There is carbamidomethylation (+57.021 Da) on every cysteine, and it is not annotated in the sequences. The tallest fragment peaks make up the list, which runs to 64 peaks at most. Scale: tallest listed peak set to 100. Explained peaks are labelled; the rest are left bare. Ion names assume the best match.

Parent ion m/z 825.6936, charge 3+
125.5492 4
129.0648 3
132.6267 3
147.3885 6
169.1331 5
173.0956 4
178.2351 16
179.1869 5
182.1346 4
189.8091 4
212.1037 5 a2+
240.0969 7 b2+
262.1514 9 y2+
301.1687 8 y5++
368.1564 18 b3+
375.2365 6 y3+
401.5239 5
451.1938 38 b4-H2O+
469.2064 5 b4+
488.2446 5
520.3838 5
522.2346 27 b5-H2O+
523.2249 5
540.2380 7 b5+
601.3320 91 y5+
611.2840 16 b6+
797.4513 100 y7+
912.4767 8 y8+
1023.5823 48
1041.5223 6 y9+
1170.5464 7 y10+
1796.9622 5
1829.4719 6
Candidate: (pyro)-QQQTAAAVM(ox)DM(ox)DEEDPVPEISR
Conf.: 99%
Mods: cyclisation to pyroglutamate on the N-terminus, oxidation on M9 and oxidation on M11
Monoisotopic mass: 2474.0577 Da
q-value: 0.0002
Residues whose order the peaks leave open: Q1-Q2, A7-D12, P16-V17, P18-E19, S21-R22

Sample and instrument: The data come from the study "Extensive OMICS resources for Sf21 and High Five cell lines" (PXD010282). Species listed for the study: Spodoptera frugiperda and Trichoplusia ni. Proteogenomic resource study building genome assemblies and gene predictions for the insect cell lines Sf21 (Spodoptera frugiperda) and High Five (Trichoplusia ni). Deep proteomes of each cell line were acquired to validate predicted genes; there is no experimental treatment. Recorded for this sample: strain: High Five; material: cells; extract: tryptic peptides, high pH reversed-phase prefractionated; method: MaxQuant Andromeda peak list, HCD FTMS. The sample was digested using trypsin. Where isotope peaks gave a fragment's charge, it was converted to its singly charged m/z.